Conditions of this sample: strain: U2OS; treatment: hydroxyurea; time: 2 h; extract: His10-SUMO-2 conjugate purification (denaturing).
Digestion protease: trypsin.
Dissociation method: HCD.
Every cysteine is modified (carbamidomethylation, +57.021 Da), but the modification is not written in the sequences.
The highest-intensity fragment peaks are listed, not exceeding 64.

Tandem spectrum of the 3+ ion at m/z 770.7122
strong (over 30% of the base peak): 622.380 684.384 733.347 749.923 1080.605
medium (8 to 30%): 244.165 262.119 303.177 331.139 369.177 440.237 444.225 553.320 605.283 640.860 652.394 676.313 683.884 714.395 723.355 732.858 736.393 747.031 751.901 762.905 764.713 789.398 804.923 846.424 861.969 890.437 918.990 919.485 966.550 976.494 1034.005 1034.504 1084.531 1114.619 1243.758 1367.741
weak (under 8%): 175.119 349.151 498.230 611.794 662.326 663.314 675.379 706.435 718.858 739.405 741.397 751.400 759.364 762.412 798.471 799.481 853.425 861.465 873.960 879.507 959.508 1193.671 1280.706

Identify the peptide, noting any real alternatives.
AATDDDLHRINELIQGNMQR [99%]

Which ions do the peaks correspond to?
* 733.347 = y6
* 676.313 = b12++
* 732.858 = b13++
* 846.424 = y7
* 1084.531 = y18++
* 605.283 = y5
* 1034.504 = y17++ iso1
* 764.713 = prec-H2O+++
* 723.355 = y18+++
* 1034.005 = y17++
* 736.393 = y12++
* 804.923 = y13++
* 861.969 = y14++ iso1
* 789.398 = b14++
* 976.494 = y16++
* 303.177 = y2
* 747.031 = y19+++
* 959.508 = y8
* 175.119 = y1
* 861.465 = y14++
* 611.794 = b11++
* 853.425 = b15++
* 498.230 = b9++